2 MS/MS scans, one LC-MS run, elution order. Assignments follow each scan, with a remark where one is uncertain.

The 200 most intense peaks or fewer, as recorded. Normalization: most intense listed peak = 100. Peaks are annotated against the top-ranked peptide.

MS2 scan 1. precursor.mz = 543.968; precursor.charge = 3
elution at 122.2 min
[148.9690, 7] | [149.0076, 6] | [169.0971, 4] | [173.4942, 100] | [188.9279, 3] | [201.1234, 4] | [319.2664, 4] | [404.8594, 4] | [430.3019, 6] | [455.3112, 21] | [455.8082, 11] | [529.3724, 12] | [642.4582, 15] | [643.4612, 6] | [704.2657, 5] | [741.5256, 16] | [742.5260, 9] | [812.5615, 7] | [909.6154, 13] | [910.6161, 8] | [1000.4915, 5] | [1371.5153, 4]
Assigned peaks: 169.0971 [int PA]; 201.1234 [int LS]; 430.3019 [y4]; 455.3112 [y9++]; 529.3724 [y5]; 642.4582 [y6]; 643.4612 [y6 M+1]; 741.5256 [y7]; 742.5260 [y7 M+1]; 812.5615 [y8]; 909.6154 [y9]; 910.6161 [y9 M+1]
Leading candidate: NSGTC(cm)LSPAVIVGLLK 0.90
Calculated mass: 1628.8807 Da; Intensity explained: 45%; Cleavages seen: 6 of 15; Precursor neutral mass: 1628.882 Da; Residues the ladder does not order: N1-S7, G13-K16

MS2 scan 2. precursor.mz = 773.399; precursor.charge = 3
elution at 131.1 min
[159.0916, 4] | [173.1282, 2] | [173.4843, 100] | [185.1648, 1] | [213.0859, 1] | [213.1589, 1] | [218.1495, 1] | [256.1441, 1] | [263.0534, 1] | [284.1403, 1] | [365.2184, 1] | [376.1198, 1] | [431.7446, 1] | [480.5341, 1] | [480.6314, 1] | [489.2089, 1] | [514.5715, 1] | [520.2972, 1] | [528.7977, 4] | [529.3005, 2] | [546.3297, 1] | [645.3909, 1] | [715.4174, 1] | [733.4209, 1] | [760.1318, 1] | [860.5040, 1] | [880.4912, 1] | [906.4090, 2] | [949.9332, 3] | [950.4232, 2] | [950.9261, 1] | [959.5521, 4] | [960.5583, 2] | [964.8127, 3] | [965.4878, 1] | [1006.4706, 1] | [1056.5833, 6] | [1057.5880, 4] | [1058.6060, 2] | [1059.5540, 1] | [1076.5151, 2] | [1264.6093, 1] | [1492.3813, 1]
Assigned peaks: 159.0916 [Imm-W]; 185.1648 [a2]; 213.1589 [b2]; 218.1495 [y2]; 528.7977 [y9++]; 529.3005 [y9++ M+1]; 546.3297 [y5]; 645.3909 [y6]; 1056.5833 [y9]; 1057.5880 [y9 M+1]; 1076.5151 [b11]
Leading candidate: IVGGTDSFLGEWPWQVSLQAK 0.60
Precursor neutral mass: 2317.175 Da

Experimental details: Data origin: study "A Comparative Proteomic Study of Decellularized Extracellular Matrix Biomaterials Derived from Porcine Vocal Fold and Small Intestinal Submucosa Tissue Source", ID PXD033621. The sample was sourced from Sus scrofa. The study compares the proteomes of decellularized extracellular matrix (dECM) biomaterials from two porcine tissue sources. Native vocal fold tissue, vocal fold dECM, and a commercial small intestinal submucosa dECM were each analysed in six runs. Protein digestion was performed with trypsin. Analysis was carried out on Orbitrap Fusion.